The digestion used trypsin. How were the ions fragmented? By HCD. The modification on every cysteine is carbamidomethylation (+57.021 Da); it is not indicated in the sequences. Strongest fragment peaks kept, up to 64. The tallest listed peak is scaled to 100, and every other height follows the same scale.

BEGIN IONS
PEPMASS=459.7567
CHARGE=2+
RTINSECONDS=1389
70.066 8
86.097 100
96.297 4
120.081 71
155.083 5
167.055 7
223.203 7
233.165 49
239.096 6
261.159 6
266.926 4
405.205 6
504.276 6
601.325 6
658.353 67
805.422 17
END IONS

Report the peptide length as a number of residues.
Number of residues: 8.

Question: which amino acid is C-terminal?
Glutamate (E)

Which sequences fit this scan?
IFGPVTRE [0.99]

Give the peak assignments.
86.097 is imm(L/I), 120.081 is imm(F), 658.353 is y6+, 233.165 is a2+, 805.422 is y7+, 70.066 is imm(P), 504.276 is y4+, 261.159 is b2+, 601.325 is y5+, 405.205 is y3+, 155.083 is int GP

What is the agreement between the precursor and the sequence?
+1.9 ppm, based on a calculated m/z of 459.7558.

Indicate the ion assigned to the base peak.
The peak at m/z 86.097 comes from imm(L/I), that is, the immonium ion of leucine or isoleucine.

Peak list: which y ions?
y3, y4, y5, y6 and y7.